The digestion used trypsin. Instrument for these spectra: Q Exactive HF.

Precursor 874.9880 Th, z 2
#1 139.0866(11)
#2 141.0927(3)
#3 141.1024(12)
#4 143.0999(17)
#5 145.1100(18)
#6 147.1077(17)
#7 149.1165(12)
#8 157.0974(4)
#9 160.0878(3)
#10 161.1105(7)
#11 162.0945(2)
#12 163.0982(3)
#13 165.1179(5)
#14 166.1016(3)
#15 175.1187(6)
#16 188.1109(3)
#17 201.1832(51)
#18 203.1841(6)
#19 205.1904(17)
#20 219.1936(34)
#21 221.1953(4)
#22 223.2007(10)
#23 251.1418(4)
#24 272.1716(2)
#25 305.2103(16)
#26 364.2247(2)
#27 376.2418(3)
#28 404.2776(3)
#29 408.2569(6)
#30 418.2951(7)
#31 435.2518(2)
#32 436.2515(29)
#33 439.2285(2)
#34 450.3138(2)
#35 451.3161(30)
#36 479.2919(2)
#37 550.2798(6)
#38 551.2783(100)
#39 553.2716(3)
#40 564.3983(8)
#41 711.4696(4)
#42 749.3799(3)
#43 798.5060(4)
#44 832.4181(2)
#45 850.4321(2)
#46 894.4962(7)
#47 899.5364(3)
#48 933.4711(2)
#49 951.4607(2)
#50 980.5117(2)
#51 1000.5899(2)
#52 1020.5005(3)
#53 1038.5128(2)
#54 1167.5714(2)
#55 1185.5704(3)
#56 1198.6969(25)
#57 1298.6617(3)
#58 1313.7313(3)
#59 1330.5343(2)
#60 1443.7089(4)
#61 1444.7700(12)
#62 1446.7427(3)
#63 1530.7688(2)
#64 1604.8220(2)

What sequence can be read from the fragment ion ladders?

The neutral mass calculated from the precursor m/z 874.9880 and charge 2+ is 1747.961 Da.

Stepping through the y ions from the C-terminus, beginning from water plus a proton (19.018):
y1 451.3161: +432.2983 = K(+304.21)
y2 564.3983: +113.0822 = L/I
y3 711.4696: +147.0713 = F
y4 798.5060: +87.0364 = S
y5 899.5364: +101.0304 = T
y6 1000.5899: +101.0535 = T
y8 1198.6969: +198.1070 = a mass that would fit P + T
y9 1313.7313: +115.0344 = D
Going from the last y ion to the whole peptide (MH+): 435.24 = M with the terminal +304.21

From the N-terminus, the b series, with one proton (1.007) as its origin:
b1 436.2515: +435.2442 = M with the terminal +304.21
b2 551.2783: +115.0268 = D
b4 749.3799: +198.1016 = a mass that would fit P + T
b5 850.4321: +101.0522 = T
b6 951.4607: +101.0286 = T
b8 1185.5704: +234.1097 = a mass that would fit A + Y, or F + S, or H + P
b9 1298.6617: +113.0913 = L/I
Beyond the last b ion, up to the whole peptide (MH+, less water): 432.30 = K(+304.21)

Putting the steps together: [iTRAQ8plex]-MD[gap 198.1016]TTSFLK[iTRAQ8plex]. This is not a full sequence. Mass does not tell L from I, so L stands for either.

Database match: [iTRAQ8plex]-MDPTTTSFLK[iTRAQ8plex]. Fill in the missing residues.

Gap 198.1016 -> PT (198.100)
Its calculated mass is 1747.964 Da, and the precursor gives 1747.961.

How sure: near certain
Peaks accounted for:
y1	451.3161
y2	564.3983
y3	711.4696
y4	798.5060
y5	899.5364
y6	1000.5899
y8	1198.6969
y9	1313.7313
b1	436.2515
b2	551.2783
b4	749.3799
b5	850.4321
b6	951.4607
b7	1038.5128
b8	1185.5704
b9	1298.6617
b5-H2O	832.4181
b6-H2O	933.4711
b7-H2O	1020.5005
b8-H2O	1167.5714
a1	408.2569
cleaved tag	305.2103